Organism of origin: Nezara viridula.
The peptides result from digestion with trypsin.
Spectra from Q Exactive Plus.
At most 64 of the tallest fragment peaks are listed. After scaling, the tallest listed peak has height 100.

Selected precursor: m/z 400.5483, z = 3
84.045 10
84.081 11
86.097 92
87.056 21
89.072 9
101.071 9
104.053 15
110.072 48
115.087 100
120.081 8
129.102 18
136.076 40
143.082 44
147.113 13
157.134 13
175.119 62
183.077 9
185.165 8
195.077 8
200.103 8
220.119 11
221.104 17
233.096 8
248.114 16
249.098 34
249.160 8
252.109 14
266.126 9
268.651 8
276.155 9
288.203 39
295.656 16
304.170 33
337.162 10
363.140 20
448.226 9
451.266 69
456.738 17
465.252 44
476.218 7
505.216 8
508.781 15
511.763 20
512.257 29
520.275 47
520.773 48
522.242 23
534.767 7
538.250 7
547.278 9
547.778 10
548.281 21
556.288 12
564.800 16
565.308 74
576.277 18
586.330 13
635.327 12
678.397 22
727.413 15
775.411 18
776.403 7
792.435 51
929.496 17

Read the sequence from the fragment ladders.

The precursor at m/z 400.5483 with charge 3+ has a neutral mass of 1198.623 Da.

y ions in order from the C-terminus, measured from water plus a proton (19.018):
y1 175.119: +156.101 = R
y2 288.203: +113.084 = L/I
y3 451.266: +163.063 = Y
y4 565.308: +114.042 = N
y5 678.397: +113.089 = L/I
y6 792.435: +114.038 = N
y7 929.496: +137.061 = H
Gap from the last y ion to MH+: 270.13 = possibly N + R

b series, N-terminal end first, starting from the mass of a proton (1.007):
b2 143.082: +142.075 = tentatively A + A
b 522.242: +379.160 = unidentified residues
b 635.327: +113.085 = L/I

b 143.082 plus y 929.496 differs from the neutral mass plus two protons by 128.06 = Q

Result: (142.075 Da)QHNLNYLR, incomplete where a mass is shown. Mass does not tell L from I, so L stands for either.

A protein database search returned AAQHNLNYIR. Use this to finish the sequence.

The gap of 142.075 is AA, calculated 142.074.
Total: 1198.621 Da calculated, 1198.623 Da from the precursor.

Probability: 99%
Peaks accounted for: imm Q-NH3 (84.045); imm L/I (86.097); imm N (87.056); imm Q (101.071); imm H (110.072); a2 (115.087); imm Y (136.076); b2 (143.082); y1 (175.119); int. AQ (200.103); int. HN (252.109); int. QH (266.126); y2 (288.203); int. AQH (337.162); y3 (451.266); y7-NH3 2+ (456.738); y7 2+ (465.252); b5-NH3 (505.216); b5 (522.242); y4-NH3 (548.281); y9-NH3 2+ (556.288); y9 2+ (564.800); y4 (565.308); b6 (635.327); y5 (678.397); y6-NH3 (775.411); y6 (792.435); y7 (929.496)